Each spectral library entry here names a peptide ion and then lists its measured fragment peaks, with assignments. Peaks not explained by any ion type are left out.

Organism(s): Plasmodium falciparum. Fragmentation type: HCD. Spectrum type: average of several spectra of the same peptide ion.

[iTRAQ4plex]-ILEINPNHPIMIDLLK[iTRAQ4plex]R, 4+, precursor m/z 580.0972
145.109 14 tag ion
175.119 15 y1
183.149 26 int(PI-CO)
199.181 5 int(LL-CO)
211.144 17 int(PI)
212.103 8 int(NP)
215.139 5 int(LE-CO)
227.176 4 int(LL)
230.199 4 a1
235.119 6 int(HP)
243.134 7 int(LE)
258.194 10 b1
337.246 48 y4++
342.184 7 int(PIM)
349.162 5 int(PNH)
371.278 7 b2
414.930 4 y9+++
447.317 5 y2
451.302 5 y6++
460.616 4 y10+++
472.326 6 a3
500.321 57 b3
516.823 29 y7++
530.981 4 y12+++
538.305 7 b8++
560.401 5 y3
570.296 6 int(PIMID)
573.364 20 y8++
575.593 4 parent-H2O++++
575.842 17 parent-NH3++++
576.092 19 parent-NH3++++ M+1
585.411 5 a4
613.406 27 b4
621.891 100 y9++
673.485 18 y4
681.415 9 y10-H2O++
690.420 7 y10++
710.422 4 b5-NH3
727.448 39 b5
771.480 5 y5-NH3
788.515 14 y5
795.968 5 y12++
901.599 11 y6
938.545 8 b7
1032.637 18 y7
1145.719 6 y8
1242.773 10 y9
Confidence in the match: 99%

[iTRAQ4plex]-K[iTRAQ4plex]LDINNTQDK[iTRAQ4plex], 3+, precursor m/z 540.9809
101.071 2 imm. Q
145.109 11 tag ion
209.156 4 b1++
216.099 2 int(NT)
229.095 2 int(NN)
258.650 2 y3-H2O++
265.700 3 b2++
273.206 2 y1-H2O
291.217 47 y1
323.214 100 b3++
379.757 6 b4++
406.244 16 y2
417.307 2 b1
436.779 21 b5++
485.288 4 b6-NH3++
493.801 11 b6++
516.294 4 y3-H2O
517.277 13 y3-NH3
534.305 9 y3
534.979 3 parent-H2O+++
535.312 13 parent-NH3+++
544.327 3 b7++
635.353 8 y4
645.422 13 b3
732.370 2 y5-NH3
749.398 3 y5
758.508 3 b4
846.414 2 y6-NH3
863.440 2 y6
872.551 5 b5
986.595 2 b6
Confidence in the match: 99%

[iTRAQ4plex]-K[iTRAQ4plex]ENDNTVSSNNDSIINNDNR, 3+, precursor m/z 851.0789
145.107 30 tag ion
175.118 30 y1
184.070 20 int(SN-H2O)
202.081 18 int(SN)
228.133 35 int(IN)
229.093 69 int(NN)
230.077 42 int(ND)
289.162 80 y2
388.212 70 b4++
445.235 82 b5++
486.754 78 b6-H2O++
487.250 40 b6-NH3++
495.759 94 b6++
522.240 16 y9-NH3++
545.290 27 b7++
579.802 27 b8-H2O++
632.274 69 y5
745.355 100 y6
775.414 40 b4
838.881 27 b13-NH3++
847.394 16 b13++
858.438 29 y7
889.453 18 b5
928.434 17 y8-NH3
929.435 17 y8-NH3 M+1
945.474 46 y8
973.490 19 b6-NH3
990.503 18 b6
1043.470 20 y9-NH3
1060.497 29 y9
Confidence in the match: 99%

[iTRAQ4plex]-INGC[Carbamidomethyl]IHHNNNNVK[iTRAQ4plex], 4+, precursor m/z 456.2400
110.072 69 imm. H
133.044 4 imm. C(cam)
145.109 24 tag ion
229.094 4 int(NN)
230.199 5 a1
247.131 3 int(HH-CO)
251.151 2 int(IH)
252.110 11 int(HN)
258.194 7 b1
275.126 9 int(HH)
291.216 100 y1
332.103 2 int(NGC[Carbamidomethyl])
366.154 4 int(HNN)
372.238 5 b2
372.275 4 y2-H2O
389.169 2 int(HHN)
390.285 15 y2
420.223 3 b6++
429.260 10 b3
480.198 2 int(HNNN)
487.303 5 y3-NH3
488.752 4 b7++
504.329 3 y3
545.774 5 b8++
561.297 11 a4
572.270 2 b4-NH3
589.292 19 b4
602.795 2 b9++
674.381 3 a5
702.376 11 b5
811.441 5 a6
839.436 9 b6
Confidence in the match: 99%

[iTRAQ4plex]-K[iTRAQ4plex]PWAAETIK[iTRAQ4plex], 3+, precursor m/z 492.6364
145.109 23 tag ion
159.092 12 imm. W
209.157 7 b1++
256.145 19 int(PW-CO)
273.205 3 y1-H2O
284.140 14 int(PW)
291.215 100 y1
350.723 35 b3++
355.178 8 int(PWA)
386.242 41 b4++
404.300 45 y2
417.307 18 b1
421.761 22 b5++
486.283 25 b6++
486.635 17 parent-H2O+++
505.348 55 y3
527.802 7 b7-H2O++
530.301 11 y8++
536.807 9 b7++
616.381 13 y4-H2O
634.391 29 y4
672.445 9 a3
687.417 3 y5-H2O
700.441 8 b3
705.429 33 y5
771.478 9 b4
776.466 19 y6
842.516 5 b5
962.546 4 y7
971.556 2 b6
1059.600 3 y8
Confidence in the match: 99%

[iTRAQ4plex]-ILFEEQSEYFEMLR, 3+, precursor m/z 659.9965
136.077 100 imm. Y
145.109 57 tag ion
158.093 13 y1-NH3
175.120 60 y1
189.088 9 int(SE-CO)
199.072 15 int(SE-H2O)
217.083 14 int(SE)
217.138 10 int(ML-CO)
230.199 18 a1
245.133 7 int(ML)
249.125 11 int(FE-CO)
258.195 44 b1
261.092 7 int(EM)
271.178 19 y2-NH3
277.120 32 int(FE)
283.146 21 int(YF-CO)
288.205 15 y2
311.141 13 int(YF)
371.280 57 b2
402.220 10 y3-NH3
408.162 8 int(FEM)
419.247 38 y3
440.185 14 int(EYF)
490.355 23 a3
518.350 49 b3
548.291 37 y4
619.399 7 a4
647.394 55 b4
695.360 46 y5
776.437 22 b5
858.424 36 y6
904.496 6 b6
987.467 10 y7
1074.499 15 y8
Confidence in the match: 99%